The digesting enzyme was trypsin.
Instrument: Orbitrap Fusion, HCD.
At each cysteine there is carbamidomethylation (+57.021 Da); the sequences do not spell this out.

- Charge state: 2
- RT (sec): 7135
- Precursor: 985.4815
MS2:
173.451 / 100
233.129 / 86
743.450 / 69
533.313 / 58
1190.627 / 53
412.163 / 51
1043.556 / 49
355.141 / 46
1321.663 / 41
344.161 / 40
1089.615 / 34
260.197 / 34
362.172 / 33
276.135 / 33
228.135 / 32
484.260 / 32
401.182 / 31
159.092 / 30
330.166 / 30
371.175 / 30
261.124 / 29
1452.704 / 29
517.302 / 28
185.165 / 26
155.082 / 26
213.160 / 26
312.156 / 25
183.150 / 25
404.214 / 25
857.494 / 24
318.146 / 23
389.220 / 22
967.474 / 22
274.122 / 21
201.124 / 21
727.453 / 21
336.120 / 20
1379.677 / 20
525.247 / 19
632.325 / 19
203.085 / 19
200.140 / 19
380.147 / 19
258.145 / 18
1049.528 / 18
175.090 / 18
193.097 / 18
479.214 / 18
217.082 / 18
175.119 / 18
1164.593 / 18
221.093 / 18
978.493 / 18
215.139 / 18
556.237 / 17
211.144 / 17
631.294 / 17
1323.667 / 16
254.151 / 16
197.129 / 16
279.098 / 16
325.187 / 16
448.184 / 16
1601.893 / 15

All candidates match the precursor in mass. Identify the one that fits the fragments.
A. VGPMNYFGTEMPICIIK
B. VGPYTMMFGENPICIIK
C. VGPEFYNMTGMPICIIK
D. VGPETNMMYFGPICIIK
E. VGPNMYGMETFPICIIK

B, i.e. VGPYTMMFGENPICIIK. Compare the matched b and y ions: 4 for A, 9 for B, 4 for C, 4 for D and 4 for E.

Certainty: firm
Peaks accounted for: 743.450 [y6], 533.313 [y4], 1190.627 [y10], 1043.556 [y9], 1321.663 [y11], 344.161 [int PYT-H2O], 260.197 [y2], 362.172 [int PYT], 484.260 [int PICI], 371.175 [int PIC], 1452.704 [y12], 857.494 [y7], 318.146 [int GPY], 631.294 [b6-H2O], 254.151 [b3], 325.187 [int NPI], 448.184 [int FGEN]